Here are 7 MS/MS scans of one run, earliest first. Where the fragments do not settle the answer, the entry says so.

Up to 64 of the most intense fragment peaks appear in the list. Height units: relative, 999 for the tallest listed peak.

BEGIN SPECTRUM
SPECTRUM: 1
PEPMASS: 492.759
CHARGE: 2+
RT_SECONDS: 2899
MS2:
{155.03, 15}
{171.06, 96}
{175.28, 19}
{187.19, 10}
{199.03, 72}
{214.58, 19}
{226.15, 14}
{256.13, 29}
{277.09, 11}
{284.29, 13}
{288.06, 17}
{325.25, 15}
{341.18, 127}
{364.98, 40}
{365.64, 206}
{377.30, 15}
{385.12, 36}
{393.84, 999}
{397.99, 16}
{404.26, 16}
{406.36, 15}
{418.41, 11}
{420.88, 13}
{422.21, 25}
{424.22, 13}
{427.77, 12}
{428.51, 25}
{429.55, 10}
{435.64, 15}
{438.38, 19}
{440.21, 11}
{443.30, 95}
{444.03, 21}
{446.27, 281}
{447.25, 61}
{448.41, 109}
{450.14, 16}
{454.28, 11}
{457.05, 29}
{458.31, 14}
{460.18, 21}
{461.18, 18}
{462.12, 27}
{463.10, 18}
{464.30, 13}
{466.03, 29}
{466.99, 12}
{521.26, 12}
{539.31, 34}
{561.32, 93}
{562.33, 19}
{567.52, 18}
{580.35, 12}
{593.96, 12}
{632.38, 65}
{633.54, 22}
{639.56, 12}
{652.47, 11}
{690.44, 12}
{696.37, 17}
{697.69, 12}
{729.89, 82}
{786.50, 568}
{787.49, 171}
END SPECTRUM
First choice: VVGPADPSSR
Est. probability: 95%
Marked peaks:
a2 171.06
b2 199.03
b3 256.13
y7++ 365.64
y8++ 393.84
y9++ 443.30
y4 446.27
y4 iso1 447.25
b6 539.31
y5 561.32
y5 iso1 562.33
y6 632.38
y6 iso1 633.54
y8 786.50
y8 iso1 787.49

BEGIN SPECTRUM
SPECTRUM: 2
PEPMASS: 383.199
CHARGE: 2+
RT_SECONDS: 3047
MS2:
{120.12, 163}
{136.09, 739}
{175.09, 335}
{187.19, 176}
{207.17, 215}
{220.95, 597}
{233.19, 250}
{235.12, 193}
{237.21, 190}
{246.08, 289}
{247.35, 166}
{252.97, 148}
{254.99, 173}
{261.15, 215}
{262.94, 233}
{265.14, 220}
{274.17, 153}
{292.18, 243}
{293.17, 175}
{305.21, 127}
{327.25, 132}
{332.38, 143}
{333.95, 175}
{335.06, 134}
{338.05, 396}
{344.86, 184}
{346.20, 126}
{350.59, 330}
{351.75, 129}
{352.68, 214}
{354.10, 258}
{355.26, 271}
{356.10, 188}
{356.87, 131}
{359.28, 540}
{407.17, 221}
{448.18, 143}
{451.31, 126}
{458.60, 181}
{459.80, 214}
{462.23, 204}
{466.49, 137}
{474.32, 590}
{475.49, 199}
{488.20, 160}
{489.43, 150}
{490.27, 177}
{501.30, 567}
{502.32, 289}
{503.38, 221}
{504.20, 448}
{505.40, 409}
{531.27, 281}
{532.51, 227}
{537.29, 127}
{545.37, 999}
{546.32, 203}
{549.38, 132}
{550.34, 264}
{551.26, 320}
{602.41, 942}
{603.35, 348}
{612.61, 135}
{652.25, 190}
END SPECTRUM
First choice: YGADIAR
Est. probability: 85%
Competing matches: YGADLAR (5%)
Leucine and isoleucine cannot be told apart here.
Marked peaks under the best match:
y1 175.09
b3-H2O 274.17
b3 292.18
y3 359.28
b4 407.17
y4 474.32
y4 iso1 475.49
y5 545.37
y5 iso1 546.32
y6 602.41
y6 iso1 603.35

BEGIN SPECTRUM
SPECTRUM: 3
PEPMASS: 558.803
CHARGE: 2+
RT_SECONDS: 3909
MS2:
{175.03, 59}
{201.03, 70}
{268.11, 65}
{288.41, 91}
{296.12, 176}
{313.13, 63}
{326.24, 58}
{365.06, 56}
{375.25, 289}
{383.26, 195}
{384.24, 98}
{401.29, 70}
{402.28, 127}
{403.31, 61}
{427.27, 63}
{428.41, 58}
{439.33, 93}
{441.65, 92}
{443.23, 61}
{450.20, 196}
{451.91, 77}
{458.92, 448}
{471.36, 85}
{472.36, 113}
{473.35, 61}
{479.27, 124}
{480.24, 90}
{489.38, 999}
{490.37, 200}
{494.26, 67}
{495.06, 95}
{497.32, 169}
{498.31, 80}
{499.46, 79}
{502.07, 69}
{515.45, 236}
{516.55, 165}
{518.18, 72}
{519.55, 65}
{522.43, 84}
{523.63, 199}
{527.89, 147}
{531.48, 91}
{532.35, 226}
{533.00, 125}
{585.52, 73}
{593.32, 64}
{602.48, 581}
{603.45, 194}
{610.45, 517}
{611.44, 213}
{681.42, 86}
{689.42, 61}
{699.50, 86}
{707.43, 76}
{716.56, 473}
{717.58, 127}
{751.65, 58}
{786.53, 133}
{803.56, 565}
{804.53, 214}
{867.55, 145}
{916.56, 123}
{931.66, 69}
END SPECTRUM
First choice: EALSNINSLR
Est. probability: 99%
Marked peaks:
y2 288.41
y3 375.25
b4-H2O 383.26
b4 401.29
y7++ 402.28
y8++ 458.92
y4-H2O 471.36
y4-NH3 472.36
y4 489.38
y4 iso1 490.37
b5-H2O 497.32
b5 515.45
y5-NH3 585.52
y5 602.48
y5 iso1 603.45
b6-H2O 610.45
y6-NH3 699.50
y6 716.56
y6 iso1 717.58
y7-NH3 786.53
y7 803.56
y7 iso1 804.53
y8 916.56

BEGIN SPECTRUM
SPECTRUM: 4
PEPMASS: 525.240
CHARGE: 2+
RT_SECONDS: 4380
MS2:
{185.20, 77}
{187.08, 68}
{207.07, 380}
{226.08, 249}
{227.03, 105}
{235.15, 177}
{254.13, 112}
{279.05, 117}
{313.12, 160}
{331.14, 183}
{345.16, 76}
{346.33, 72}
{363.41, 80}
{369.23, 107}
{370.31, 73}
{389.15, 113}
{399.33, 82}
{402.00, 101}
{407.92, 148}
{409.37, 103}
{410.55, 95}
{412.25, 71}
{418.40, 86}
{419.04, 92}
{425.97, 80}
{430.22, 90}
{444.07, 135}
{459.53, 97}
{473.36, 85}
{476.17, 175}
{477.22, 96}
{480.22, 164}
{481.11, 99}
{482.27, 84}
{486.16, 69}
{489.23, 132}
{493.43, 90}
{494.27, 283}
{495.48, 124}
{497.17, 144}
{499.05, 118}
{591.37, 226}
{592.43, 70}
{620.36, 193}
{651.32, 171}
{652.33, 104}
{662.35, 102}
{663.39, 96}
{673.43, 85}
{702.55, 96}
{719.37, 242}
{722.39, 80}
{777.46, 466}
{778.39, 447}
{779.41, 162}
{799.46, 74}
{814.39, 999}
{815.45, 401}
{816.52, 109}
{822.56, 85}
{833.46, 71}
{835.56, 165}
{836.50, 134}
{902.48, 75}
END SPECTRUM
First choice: unidentified

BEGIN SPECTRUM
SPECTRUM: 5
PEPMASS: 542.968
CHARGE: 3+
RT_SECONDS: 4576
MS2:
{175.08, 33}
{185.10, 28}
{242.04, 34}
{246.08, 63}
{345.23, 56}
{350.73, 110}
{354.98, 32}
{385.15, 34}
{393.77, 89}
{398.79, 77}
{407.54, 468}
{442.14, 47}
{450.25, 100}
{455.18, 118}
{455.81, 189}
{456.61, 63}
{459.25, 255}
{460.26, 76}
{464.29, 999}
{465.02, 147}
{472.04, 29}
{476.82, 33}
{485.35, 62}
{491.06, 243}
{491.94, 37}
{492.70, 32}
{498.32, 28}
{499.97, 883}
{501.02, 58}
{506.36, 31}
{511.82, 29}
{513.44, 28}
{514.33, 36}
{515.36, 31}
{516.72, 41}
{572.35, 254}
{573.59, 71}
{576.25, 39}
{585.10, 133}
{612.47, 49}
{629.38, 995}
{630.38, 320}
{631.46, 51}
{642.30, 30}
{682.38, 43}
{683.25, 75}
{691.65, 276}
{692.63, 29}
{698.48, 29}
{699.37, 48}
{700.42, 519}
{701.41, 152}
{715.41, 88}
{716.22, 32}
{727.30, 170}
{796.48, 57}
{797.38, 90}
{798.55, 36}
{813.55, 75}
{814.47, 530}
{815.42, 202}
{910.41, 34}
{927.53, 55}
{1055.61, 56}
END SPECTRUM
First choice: RGRASATLPSGPSVNR picked at isotope +1
Est. probability: 90%
Marked peaks:
y1 175.08
b7++ 350.73
y8++ or b8++ 407.54
b9++ 455.81
y10++ 514.33
y5 572.35
y6 629.38
y6 iso1 630.38
b7-H2O 682.38
y7-NH3 699.37
b7 700.42
b7 iso1 701.41
b9 910.41

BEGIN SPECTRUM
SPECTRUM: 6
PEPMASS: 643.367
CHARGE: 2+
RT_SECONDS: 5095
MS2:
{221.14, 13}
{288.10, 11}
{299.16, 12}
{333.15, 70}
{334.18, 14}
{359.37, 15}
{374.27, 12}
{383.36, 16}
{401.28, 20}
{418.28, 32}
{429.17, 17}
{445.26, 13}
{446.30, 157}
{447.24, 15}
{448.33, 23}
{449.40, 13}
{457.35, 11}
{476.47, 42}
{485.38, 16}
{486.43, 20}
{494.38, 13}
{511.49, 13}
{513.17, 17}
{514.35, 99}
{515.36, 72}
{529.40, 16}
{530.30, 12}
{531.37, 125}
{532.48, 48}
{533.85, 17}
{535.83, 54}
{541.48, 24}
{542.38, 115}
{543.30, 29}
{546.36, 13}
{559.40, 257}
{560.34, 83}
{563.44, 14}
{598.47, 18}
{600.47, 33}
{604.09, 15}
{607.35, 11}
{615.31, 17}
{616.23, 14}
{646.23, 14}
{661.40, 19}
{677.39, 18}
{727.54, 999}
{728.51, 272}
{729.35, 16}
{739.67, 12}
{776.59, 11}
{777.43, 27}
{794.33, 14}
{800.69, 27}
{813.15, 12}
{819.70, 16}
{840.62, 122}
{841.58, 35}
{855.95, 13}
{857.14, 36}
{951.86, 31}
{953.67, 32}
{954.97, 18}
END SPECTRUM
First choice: FGQLIPDGVAIR
Est. probability: 95%
Marked peaks:
b3 333.15
a4 418.28
b4 446.30
b4 iso1 447.24
y5 515.36
a5 531.37
b5-NH3 542.38
b5-NH3 iso1 543.30
b5 559.40
b5 iso1 560.34
y7 727.54
y7 iso1 728.51
y8 840.62
y8 iso1 841.58
y9 953.67

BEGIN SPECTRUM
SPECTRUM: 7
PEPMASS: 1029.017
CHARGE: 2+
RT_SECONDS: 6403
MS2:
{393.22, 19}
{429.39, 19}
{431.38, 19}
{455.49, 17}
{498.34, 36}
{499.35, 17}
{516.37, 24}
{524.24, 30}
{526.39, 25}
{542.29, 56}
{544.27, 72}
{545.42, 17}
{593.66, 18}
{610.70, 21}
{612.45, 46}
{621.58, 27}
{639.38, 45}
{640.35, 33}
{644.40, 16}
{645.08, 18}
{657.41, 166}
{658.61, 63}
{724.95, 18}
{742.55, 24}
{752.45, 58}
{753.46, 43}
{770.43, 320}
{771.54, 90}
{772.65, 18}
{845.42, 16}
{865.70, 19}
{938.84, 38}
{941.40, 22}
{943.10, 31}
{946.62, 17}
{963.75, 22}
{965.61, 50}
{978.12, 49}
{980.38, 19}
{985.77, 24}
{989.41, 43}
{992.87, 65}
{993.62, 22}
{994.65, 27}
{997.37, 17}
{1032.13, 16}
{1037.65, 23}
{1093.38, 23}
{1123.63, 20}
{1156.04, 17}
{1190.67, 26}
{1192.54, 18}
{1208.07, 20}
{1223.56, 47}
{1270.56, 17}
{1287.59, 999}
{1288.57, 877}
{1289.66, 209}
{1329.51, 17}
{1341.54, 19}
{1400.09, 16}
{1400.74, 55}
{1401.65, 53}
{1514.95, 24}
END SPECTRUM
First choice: DLSDIIIPPSPVM[+15.9949]FPEDR
Est. probability: 90%
Marked peaks:
y4-H2O 498.34
b5-H2O 526.39
b5 544.27
b5 iso1 545.42
b6-H2O 639.38
b6 657.41
a7 742.55
b7-H2O 752.45
b7 770.43
b7 iso1 771.54
y8-NH3 989.41
y9 1093.38
y10 1190.67
y11 1287.59
y11 iso1 1288.57
y12 1400.74
y12 iso1 1401.65

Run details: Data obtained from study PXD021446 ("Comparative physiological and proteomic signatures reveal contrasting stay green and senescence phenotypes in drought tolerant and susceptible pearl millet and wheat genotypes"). Species in the dataset: Triticum aestivum and [Pennisetum] glaucum subsp. monodii. Conditions of this sample: extract: total protein, SDS-PAGE pre-fractionated, in-gel tryptic digest. Peptides were generated by digestion with trypsin. Data were collected with CID fragmentation on LTQ Orbitrap Elite. Fragment m/z values are accurate only to about 0.5.